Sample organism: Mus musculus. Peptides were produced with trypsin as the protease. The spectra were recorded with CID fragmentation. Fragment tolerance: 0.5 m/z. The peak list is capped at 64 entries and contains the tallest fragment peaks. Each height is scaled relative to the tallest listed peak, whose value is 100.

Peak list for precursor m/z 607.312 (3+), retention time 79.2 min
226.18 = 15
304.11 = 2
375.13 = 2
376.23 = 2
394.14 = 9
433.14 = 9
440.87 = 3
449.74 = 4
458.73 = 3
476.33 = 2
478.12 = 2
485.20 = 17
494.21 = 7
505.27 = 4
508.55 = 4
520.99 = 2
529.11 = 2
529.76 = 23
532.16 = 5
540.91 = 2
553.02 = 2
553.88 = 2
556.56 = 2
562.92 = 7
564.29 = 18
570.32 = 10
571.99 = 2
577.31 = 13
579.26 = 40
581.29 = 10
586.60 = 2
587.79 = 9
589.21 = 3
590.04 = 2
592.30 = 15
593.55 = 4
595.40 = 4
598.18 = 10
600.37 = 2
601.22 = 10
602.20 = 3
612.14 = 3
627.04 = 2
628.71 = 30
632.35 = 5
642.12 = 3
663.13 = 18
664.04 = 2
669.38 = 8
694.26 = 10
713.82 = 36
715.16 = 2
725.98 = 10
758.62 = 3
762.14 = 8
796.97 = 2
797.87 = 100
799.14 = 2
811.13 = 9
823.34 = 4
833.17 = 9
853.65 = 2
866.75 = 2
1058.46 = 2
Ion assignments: 304.11 -> y2+, 433.14 -> y3+, 564.29 -> y4+, 663.13 -> y5+, 762.14 -> y6+, 833.17 -> y7+, 553.02 -> y10++, 715.16 -> b4+, 494.21 -> b7++, 1058.46 -> b8+, 529.76 -> b8++, 579.26 -> b9++, 628.71 -> b10++, 694.26 -> b11++, 823.34 -> b13++, 811.13 -> b5-H2O+, 485.20 -> b7-H2O++, 570.32 -> b9-H2O++, 664.04 -> y5+ iso1
Rank 1: [TMT6plex]-DWALNSAAVVMEER
Chance of being right: 0.90
Monoisotopic mass: 1818.9137 Da
Bond coverage: 8 of 13
From protein: Centrosomal protein of 170 kDa (Cep170, Q6A065)
Order taken from the database: D1-L4, N5-A7